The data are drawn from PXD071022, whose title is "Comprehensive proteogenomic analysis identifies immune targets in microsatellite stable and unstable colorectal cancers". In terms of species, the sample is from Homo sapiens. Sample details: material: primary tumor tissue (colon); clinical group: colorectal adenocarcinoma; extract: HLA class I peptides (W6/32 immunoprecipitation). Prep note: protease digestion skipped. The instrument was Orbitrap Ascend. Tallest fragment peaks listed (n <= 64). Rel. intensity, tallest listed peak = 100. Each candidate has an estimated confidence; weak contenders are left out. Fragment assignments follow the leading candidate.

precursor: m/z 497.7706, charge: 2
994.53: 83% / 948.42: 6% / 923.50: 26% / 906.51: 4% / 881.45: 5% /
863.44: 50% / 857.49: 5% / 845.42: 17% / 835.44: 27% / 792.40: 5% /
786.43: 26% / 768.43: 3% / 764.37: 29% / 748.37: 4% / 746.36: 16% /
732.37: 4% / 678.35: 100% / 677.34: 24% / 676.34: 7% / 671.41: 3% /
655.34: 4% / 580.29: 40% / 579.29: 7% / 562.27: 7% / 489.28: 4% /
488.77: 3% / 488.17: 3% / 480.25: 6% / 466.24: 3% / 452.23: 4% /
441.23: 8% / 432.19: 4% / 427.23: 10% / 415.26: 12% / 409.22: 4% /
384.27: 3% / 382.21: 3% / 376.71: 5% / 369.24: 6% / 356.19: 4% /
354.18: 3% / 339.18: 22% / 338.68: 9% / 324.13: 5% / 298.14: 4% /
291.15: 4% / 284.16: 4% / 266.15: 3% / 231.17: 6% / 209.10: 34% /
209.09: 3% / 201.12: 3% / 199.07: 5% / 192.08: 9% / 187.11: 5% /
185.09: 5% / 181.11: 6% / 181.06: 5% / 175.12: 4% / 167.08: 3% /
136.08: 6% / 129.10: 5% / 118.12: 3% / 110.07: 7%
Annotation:
- imm(H), 110.07
- int PS-H2O, 167.08
- a2, 181.11
- int PS, 185.09
- int SV, 187.11
- b2, 209.10
- y2, 231.17
- int PSV-H2O, 266.15
- int PSV, 284.16
- b3, 324.13
- b6++, 339.18
- y4, 415.26
- b4, 452.23
- precursor-H2O++, 488.77
- b5-H2O, 562.27
- b5, 580.29
- y6, 671.41
- b6, 677.34
- b7-H2O, 746.36
- b7, 764.37
- y7-H2O, 768.43
- y7, 786.43
- a8, 835.44
- b8-H2O, 845.42
- b8, 863.44
- y8, 923.50
- precursor, 994.53
Shortlist: {"AHDKQPSVL": "secure"}
Modifications: none
Theoretical neutral mass: 993.5243 Da
Explained intensity: 63%
Backbone bonds with an ion: 8 of 8
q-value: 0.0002
Precursor neutral mass: 993.527 Da
Order not fixed by the main ion series: none